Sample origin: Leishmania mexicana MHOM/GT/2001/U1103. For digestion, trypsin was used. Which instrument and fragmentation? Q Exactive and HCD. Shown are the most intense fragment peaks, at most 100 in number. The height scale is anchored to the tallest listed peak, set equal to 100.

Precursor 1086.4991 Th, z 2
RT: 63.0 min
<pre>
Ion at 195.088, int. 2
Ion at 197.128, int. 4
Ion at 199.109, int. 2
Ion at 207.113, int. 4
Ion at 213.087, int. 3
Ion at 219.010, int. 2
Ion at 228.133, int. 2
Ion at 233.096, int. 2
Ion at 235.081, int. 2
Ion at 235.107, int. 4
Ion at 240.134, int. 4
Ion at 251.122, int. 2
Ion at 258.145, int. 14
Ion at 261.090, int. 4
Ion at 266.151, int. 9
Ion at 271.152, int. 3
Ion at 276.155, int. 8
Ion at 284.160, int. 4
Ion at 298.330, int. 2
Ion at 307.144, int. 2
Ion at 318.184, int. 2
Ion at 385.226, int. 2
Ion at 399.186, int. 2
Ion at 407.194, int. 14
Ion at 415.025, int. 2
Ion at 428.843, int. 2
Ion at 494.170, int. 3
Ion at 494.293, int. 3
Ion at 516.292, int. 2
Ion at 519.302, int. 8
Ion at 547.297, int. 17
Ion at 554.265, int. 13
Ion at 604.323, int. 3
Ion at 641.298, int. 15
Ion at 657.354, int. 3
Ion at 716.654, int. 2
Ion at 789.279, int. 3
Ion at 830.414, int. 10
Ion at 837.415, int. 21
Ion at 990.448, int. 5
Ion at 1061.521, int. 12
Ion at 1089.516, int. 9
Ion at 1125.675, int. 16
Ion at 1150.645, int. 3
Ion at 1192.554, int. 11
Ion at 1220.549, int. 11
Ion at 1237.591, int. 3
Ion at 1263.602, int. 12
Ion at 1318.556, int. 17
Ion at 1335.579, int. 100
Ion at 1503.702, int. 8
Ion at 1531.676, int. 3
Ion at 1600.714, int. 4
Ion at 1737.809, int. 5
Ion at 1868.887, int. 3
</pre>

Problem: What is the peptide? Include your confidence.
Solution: RNYIGPEC(cam)VMDPVSFMEK [secure]

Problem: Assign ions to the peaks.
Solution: 1335.579 b11, 837.415 y7, 547.297 b4, 1318.556 b11-NH3, 641.298 y5, 407.194 y3, 258.145 y2-H2O, 554.265 y4, 1061.521 a9, 1220.549 b10, 1192.554 a10, 830.414 b7, 1089.516 b9, 266.151 internal PVS-H2O, 276.155 y2, 519.302 a4, 1503.702 a13, 990.448 b8, 284.160 internal PVS, 207.113 internal SF-CO, 197.128 internal PV, 1600.714 b14-H2O, 235.107 internal SF, 261.090 internal ME, 1531.676 b13, 604.323 b5, 213.087 internal DP, 271.152 b2, 399.186 internal DPVS, 233.096 internal ME-CO

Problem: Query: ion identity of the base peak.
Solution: That peak, m/z 1335.579, is b11: the first 11 residues (RNYIGPECVMD), charge 1+.

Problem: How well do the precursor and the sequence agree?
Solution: The m/z should be 1086.4998 in theory, so the error is -0.6 ppm.